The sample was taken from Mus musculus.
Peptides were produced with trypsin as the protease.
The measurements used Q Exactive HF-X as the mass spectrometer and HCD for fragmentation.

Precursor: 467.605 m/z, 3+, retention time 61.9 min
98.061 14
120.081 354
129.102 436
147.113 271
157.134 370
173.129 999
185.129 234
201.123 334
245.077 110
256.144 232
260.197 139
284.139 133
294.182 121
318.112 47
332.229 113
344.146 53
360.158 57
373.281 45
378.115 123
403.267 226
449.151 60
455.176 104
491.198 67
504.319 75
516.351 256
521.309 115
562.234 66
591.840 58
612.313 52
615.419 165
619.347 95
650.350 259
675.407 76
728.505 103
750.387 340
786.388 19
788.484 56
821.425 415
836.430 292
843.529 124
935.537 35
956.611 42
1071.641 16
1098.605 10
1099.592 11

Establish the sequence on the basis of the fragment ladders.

A precursor at m/z 467.605 with charge 3+ means a neutral mass of 1399.793 Da.

y ladder (C-terminus first), start = water + proton (19.018):
y1 147.113: +128.095 = K
y3 332.229: +185.116 = a gap that fits G + K (order open)
y4 403.267: +71.038 = A
y5 516.351: +113.084 = L/I
y6 615.419: +99.068 = V
y7 728.505: +113.086 = L/I
y8 843.529: +115.024 = D
y9 956.611: +113.082 = L/I
y10 1071.641: +115.030 = D
Interval from the last y ion to the full peptide (MH+): 329.16 = an open gap

b series (read from the N-terminus; start 1.007, a proton):
b2 201.123: +200.116 = a gap that fits L/I + S, or T + V (order open)
b(n) 786.388: +585.265 = an open gap

b 201.123 plus y 1071.641 differs from the neutral mass plus two protons by 129.04 = E

What the steps support is <200.116>EDLDLVLA<185.116>K; they leave the rest open. Mass does not tell L from I, so L stands for either.

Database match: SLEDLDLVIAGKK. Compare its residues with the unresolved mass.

SL accounts for the 200.116 gap (calc. 200.116).
GK accounts for the 185.116 gap (calc. 185.116).
Whole peptide: calculated 1399.792 Da, measured 1399.793.

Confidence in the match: 0.99
Matched peaks: 129.10 y1-H2O; 147.11 y1; 173.13 a2; 201.12 b2; 332.23 y3; 344.15 DLD internal; 403.27 y4; 516.35 y5; 591.84 y11-H2O++; 615.42 y6; 728.51 y7; 786.39 b7; 843.53 y8; 956.61 y9; 1071.64 y10
Further peaks fit a co-eluting peptide: IAMDMILK (2+), giving 185.13 b2; 260.20 y2; 373.28 y3; 504.32 y4; 562.23 b5; 619.35 y5; 750.39 y6; 821.43 y7